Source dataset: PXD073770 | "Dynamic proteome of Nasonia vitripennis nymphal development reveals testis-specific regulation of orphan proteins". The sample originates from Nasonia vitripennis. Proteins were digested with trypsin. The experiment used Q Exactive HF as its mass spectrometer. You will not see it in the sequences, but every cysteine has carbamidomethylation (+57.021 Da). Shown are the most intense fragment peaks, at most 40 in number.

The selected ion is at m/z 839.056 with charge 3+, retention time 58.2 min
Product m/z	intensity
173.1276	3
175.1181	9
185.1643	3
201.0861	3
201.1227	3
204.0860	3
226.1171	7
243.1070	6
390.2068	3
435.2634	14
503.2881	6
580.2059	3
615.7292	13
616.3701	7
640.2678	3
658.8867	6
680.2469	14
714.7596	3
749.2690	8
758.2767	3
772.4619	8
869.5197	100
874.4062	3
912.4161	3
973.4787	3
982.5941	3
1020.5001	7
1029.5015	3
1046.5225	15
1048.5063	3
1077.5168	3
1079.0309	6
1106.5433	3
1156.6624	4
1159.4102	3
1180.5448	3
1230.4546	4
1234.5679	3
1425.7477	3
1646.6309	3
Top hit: M(ox)EGCHPSSQEAESSLPGVLLSQR (probable)
Modified residues: oxidation on M1
Molecular formula: C102H167N31O39S2
Explained intensity: 69%
Backbone bonds with an ion: 10 of 22
Observed mass: 2514.146 Da
Residues the ladder does not order: M1-E10, G17-V18, S21-Q22
Explained peaks: internal-SL-CO = 173.1276, y(1) = 175.1181, internal-EA = 201.0861, internal-SL = 201.1227, y(3) = 390.2068, y(8) 2+ = 435.2634, y(4) = 503.2881, b(10) 2+ = 580.2059, b(11) 2+ = 615.7292, y(5) = 616.3701, b(12) 2+ = 680.2469, b(13)-H2O 2+ = 714.7596, b(14)-H2O 2+ = 758.2767, y(7) = 772.4619, y(8) = 869.5197, y(9) = 982.5941, y(11) = 1156.6624, b(10) = 1159.4102, b(11) = 1230.4546, b(15) = 1646.6309